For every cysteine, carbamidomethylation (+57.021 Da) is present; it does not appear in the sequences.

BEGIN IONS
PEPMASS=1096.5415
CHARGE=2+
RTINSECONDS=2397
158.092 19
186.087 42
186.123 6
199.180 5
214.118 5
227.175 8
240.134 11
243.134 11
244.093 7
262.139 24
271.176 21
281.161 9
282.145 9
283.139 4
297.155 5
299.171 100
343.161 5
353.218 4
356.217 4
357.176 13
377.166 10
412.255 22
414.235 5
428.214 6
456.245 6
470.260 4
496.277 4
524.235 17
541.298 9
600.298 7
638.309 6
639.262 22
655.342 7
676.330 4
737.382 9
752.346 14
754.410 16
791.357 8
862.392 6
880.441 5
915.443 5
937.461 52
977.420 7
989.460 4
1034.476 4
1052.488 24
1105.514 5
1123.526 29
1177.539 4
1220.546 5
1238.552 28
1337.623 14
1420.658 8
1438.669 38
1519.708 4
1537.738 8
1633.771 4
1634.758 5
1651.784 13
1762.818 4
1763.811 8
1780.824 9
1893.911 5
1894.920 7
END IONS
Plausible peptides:
* NALLENVTVDAN[Deamidated]GKIDFDDK | 99%
Elemental formula: C94H150N24O36 | Matched intensity: 90% | Bond coverage: 17 of 19 | From protein: Phosphoenolpyruvate carboxykinase (ATP) (pckA, C7GDF5) | Position in protein: 301-320 | Species: Roseburia intestinalis | Neutral mass: 2191.068 Da | Order not shown by the fragments: N1-A2, D19-K20
Ion assignments: y2 (262.139), y3 (377.166), y4 (524.235), y5 (639.262), y6 (752.346), y7 (880.441), y8 (937.461), y9 (1052.488), y10 (1123.526), y11 (1238.552), y12 (1337.623), y13 (1438.669), y14 (1537.738), y15 (1651.784), y16 (1780.824), y17 (1893.911), b2 (186.087), b3 (299.171), b4 (412.255), b5 (541.298), b6 (655.342), b7 (754.410), y9-H2O (1034.476), y10-H2O (1105.514), y11-H2O (1220.546), y13-H2O (1420.658), y15-H2O (1633.771), y15-NH3 (1634.758), y16-H2O (1762.818), y16-NH3 (1763.811), b3-H2O (281.161), b3-NH3 (282.145), b6-NH3 (638.309), b7-NH3 (737.382), a2 (158.092), a3 (271.176), int. GK (186.123), int. LL-CO (199.180), int. NV (214.118), int. LL (227.175), int. LE (243.134), int. EN (244.093), int. ENV (343.161), int. LLE (356.217), int. LEN (357.176), int. NVTV (414.235), int. LENV (456.245), int. LLEN (470.260), y17 M+1 (1894.920)

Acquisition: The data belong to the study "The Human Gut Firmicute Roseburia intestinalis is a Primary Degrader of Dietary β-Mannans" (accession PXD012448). Sample from Roseburia intestinalis L1-82. The sample: strain: L1-82; genome: PRJNA30005; medium: YCFA with 0.5% glucose; time: mid-exponential phase. Digestion: trypsin. Fragmentation was carried out by HCD, with Q Exactive as the instrument.